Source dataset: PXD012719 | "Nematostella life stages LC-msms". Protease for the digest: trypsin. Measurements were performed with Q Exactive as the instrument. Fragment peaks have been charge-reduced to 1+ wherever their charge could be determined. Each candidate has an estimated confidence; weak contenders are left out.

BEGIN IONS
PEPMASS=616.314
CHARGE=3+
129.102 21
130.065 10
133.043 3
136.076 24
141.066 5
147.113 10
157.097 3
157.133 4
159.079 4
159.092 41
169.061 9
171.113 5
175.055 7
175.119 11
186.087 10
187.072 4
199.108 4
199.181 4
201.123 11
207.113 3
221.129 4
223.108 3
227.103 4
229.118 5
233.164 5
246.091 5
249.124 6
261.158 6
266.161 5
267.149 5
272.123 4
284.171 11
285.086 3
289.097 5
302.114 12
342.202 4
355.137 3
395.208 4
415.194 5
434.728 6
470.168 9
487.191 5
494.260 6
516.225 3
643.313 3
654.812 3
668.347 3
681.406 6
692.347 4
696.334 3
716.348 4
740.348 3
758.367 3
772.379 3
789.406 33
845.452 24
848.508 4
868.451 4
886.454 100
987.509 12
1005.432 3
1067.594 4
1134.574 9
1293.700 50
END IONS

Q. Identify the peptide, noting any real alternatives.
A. ANWDILFTPPNFFHK
Probability: 99%
Also possible: none close

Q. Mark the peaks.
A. 147.11: y1, 284.17: y2, 692.35: y5, 789.41: y6, 395.21: y6++, 886.45: y7, 987.51: y8, 494.26: y8++, 1134.57: y9, 186.09: b2, 487.19: b4, 129.10: y1-H2O, 266.16: y2-H2O, 267.15: y2-NH3, 772.38: y6-NH3, 169.06: b2-NH3, 355.14: b3-NH3, 470.17: b4-NH3, 696.33: b6-NH3, 171.11: int(TP-CO), 199.11: int(TP), 201.12: int(DI-CO), 221.13: int(FT-CO), 229.12: int(DI), 233.16: int(LF-CO), 249.12: int(FT), 261.16: int(LF), 302.11: int(WD), 342.20: int(DIL), 740.35: int(PPNFFH), 159.09: Imm-W

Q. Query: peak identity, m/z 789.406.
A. At m/z 789.406 the ion is y6, which denotes the last 6 residues (PNFFHK), charge 1+.

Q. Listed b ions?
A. b2 and b4.

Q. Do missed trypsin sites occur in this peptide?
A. No missed cleavages.